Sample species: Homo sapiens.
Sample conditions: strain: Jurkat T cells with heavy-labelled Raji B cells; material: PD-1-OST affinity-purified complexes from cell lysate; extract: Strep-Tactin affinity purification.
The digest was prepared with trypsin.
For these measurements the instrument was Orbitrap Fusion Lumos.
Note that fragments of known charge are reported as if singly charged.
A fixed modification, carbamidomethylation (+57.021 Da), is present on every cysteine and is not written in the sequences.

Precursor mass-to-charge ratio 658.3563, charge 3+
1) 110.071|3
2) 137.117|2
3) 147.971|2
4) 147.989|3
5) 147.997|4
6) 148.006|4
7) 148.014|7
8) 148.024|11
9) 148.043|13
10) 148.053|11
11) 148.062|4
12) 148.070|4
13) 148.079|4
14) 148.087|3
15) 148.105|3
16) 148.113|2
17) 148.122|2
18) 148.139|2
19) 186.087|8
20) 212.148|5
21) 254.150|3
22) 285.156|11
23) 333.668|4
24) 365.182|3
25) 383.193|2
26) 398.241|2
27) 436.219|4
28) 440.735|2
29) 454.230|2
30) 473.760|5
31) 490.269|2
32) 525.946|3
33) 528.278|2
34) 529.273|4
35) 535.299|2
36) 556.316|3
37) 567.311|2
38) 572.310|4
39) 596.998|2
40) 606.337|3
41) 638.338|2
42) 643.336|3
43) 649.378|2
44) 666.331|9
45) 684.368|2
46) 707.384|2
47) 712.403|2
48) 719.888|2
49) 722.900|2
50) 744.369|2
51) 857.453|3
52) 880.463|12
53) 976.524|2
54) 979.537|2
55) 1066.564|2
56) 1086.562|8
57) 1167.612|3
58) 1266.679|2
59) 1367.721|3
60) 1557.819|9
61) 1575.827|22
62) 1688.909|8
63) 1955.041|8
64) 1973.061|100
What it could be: {"ANVIHATVTSVTLHSTEGK[Label:13C(6)15N(2)]": "99%"}
Modifications: a heavy SILAC label on K19 | Chemical formula: C78[13C]6H141N23[15N]2O29 | Intensity explained: 61% | Cleavages seen: 13 of 18 | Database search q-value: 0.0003 | Protein: Prenylcysteine oxidase 1-like (PCYOX1L, Q8NBM8) | Location: 259-277 | Species: Homo sapiens | Stretches of unproven order: A1-N2, T12-L13, S15-E17, G18-K19
Ions assigned:
212.148,y(2)
529.273,y(5)
666.331,y(6)
333.668,y(6)²⁺
880.463,y(8)
440.735,y(8)²⁺
979.537,y(9)
490.269,y(9)²⁺
1066.564,y(10)
1167.612,y(11)
1266.679,y(12)
1367.721,y(13)
684.368,y(13)²⁺
719.888,y(14)²⁺
1575.827,y(15)
1688.909,y(16)
186.087,b(2)
285.156,b(3)
398.241,b(4)
535.299,b(5)
606.337,b(6)
707.384,b(7)
722.900,b(14)²⁺
137.117,y(1)-H2O
1557.819,y(15)-H2O
976.524,b(10)-H2O
1973.061,precursor
110.071,immonium H